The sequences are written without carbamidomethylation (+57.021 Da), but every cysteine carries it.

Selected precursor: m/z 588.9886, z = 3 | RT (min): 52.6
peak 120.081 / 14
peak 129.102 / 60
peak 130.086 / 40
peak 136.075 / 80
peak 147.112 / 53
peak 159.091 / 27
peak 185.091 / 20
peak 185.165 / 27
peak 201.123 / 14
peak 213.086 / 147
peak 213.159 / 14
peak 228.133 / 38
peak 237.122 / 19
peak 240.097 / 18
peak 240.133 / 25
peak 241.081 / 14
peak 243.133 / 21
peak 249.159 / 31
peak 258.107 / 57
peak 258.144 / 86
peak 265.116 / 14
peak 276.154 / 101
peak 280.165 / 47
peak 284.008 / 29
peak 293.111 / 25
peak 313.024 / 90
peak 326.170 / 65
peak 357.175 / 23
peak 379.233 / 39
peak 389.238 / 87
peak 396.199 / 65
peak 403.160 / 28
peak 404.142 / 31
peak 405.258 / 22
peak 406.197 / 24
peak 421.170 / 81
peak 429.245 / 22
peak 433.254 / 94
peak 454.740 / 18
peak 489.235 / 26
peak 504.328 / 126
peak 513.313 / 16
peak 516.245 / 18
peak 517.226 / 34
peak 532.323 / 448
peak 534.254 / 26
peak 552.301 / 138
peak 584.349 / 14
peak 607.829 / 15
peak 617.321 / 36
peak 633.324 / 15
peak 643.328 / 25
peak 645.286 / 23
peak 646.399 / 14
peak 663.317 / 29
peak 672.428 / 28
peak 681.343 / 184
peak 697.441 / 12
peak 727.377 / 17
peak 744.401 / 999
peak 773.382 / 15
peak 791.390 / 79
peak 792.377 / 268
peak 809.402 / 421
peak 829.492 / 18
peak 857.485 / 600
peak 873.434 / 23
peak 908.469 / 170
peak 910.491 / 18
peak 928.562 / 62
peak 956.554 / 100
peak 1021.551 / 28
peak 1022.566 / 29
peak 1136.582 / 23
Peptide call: RYLVPDLVQEYIEK (confidence 0.99)
Matched intensity: 87%
Protein: Nicotinamide/nicotinic acid mononucleotide adenylyltransferase 1 (NMNAT1, Q9HAN9)
Order not fixed by the main ion series: R1-L3
Peak assignments: y1 (147.11), y2 (276.15), y3 (389.24), y4 (552.30), y5 (681.34), y6 (809.40), y7 (908.47), y7++ (454.74), y8 (1021.55), y9 (1136.58), y10++ (617.32), b3 (433.25), b4 (532.32), b6 (744.40), b7 (857.49), b7++ (429.25), b8 (956.55), y1-H2O (129.10), y1-NH3 (130.09), y2-H2O (258.14), y6-H2O (791.39), y6-NH3 (792.38), y6-H2O++ (396.20), b6-NH3 (727.38), a3 (405.26), a4 (504.33), a7 (829.49), a8 (928.56), int. PD-CO (185.09), int. LV-CO (185.17), int. PD (213.09), int. LV (213.16), int. VQ (228.13), int. QE-H2O (240.10), int. IE (243.13), int. QE (258.11), int. EY-CO (265.12), int. EY (293.11), int. PDL (326.17), int. VQE (357.18), int. QEY-H2O (403.16), int. EYI (406.20), int. QEY (421.17), int. QEYI (534.25), Y immonium (136.08)

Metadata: organism=Homo sapiens. Peptides were fragmented with HCD.